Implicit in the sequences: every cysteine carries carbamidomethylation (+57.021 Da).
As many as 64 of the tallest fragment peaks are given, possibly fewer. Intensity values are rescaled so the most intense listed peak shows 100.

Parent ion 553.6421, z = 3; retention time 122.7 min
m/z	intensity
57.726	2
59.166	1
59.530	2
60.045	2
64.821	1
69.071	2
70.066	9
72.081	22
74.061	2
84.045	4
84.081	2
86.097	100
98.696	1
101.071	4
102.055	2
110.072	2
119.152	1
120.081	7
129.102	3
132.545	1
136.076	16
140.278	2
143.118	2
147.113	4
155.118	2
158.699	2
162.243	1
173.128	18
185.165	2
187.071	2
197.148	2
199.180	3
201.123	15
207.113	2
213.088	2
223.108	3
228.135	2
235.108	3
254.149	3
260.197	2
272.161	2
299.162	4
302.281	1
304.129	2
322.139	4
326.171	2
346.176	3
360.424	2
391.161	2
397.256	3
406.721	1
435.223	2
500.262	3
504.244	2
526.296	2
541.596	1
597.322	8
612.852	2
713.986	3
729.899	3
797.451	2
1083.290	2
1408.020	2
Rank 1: LSYASIVQSLAEHLK
Estimated probability: 0.99
Runners-up: nothing close
Mods: none | Molecular formula: C75H123N19O23 | Error: +0.3 ppm | Intensity explained: 74% | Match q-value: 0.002 | Taxon: Cryptococcus neoformans | Neutral mass: 1657.904 Da | Termini: one end was not made by the enzyme | Order not shown by the fragments: L1-S2, Y3-A4, S5-Q8, S9-A11
Fragment assignments: 60.045 [imm. S], 72.081 [imm. V], 74.061 [y1++], 84.045 [imm. E-H2O], 84.081 [imm. K-NH3], 86.097 [imm. L/I], 101.071 [imm. Q], 102.055 [imm. E], 110.072 [imm. H], 129.102 [y1-H2O+], 136.076 [imm. Y], 147.113 [y1+], 173.128 [a2+], 201.123 [b2+], 207.113 [int(YA-CO)], 228.135 [int(VQ)], 235.108 [int(YA)], 254.149 [int(ASI-H2O)], 260.197 [y2+], 272.161 [int(ASI)], 304.129 [int(SYA-H2O)], 322.139 [int(SYA)], 346.176 [b3-H2O+], 397.256 [y3+], 435.223 [b4+], 504.244 [b5-H2O+], 526.296 [y4+], 612.852 [y11++], 729.899 [y13++], 797.451 [y7+]

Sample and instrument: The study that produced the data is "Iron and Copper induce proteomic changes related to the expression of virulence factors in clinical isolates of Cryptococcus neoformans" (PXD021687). The sample material stems from Cryptococcus neoformans VNI. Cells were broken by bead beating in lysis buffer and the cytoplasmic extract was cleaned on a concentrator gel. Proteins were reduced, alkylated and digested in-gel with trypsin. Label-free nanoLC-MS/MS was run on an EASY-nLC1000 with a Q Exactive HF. Sample details: strain: clinical isolate 2807 (VNI); material: cytoplasmic protein extract of yeast cells; medium: minimal medium. The sample was digested using trypsin. For these measurements the instrument was Q Exactive HF.